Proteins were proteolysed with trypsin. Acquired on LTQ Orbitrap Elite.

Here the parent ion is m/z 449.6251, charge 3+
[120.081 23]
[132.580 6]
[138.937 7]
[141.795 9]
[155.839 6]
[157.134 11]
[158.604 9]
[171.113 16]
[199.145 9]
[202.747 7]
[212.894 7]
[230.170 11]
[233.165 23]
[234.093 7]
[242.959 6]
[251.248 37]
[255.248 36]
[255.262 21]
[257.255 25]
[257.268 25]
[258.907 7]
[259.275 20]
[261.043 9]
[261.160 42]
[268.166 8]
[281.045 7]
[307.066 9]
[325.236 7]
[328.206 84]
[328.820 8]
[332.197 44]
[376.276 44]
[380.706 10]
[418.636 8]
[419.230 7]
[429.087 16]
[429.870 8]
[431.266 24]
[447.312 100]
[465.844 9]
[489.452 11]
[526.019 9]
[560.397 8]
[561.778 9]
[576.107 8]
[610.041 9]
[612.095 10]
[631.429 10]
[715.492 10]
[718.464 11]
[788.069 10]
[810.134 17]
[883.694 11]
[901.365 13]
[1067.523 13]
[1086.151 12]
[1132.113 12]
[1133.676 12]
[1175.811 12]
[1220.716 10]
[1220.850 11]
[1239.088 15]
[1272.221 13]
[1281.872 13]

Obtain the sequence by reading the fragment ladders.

A precursor at m/z 449.6251 with charge 3+ means a neutral mass of 1345.853 Da.

The y series is read from the C-terminus and starts from water plus a proton (19.018):
y1 376.276: +357.258 = K(+229.16)
y2 447.312: +71.036 = A
y3 560.397: +113.085 = L/I
y4 631.429: +71.032 = A
y5 718.464: +87.035 = S
Beyond the last y ion, up to the whole peptide (MH+): 628.40 = an unassigned stretch

b series, read from the N-terminus, starting from a proton (1.007):
b2 261.160: +260.153 = a gap that fits F + L/I (order open)
b3 332.197: +71.037 = A
b4 431.266: +99.069 = V

The complement of y 718.464 lies 198.14 from b 431.266: possibly V + V

So far the sequence reads [260.153 Da]AV[198.14 Da]SALAK(tmt), with masses in place of the unread parts. Read L as L or I.

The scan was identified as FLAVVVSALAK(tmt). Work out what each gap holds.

Gap 260.153 -> FL (260.152)
Gap 198.14 -> VV (198.137)
Peptide mass: 1345.854 Da (calculated).

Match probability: 99%
Fragment annotation:
- imm. F, 120.081
- intact tag, 230.170
- a2, 233.165
- b2, 261.160
- b3, 332.197
- y1, 376.276
- b4, 431.266
- y2, 447.312
- y3, 560.397
- y4, 631.429
- y5, 718.464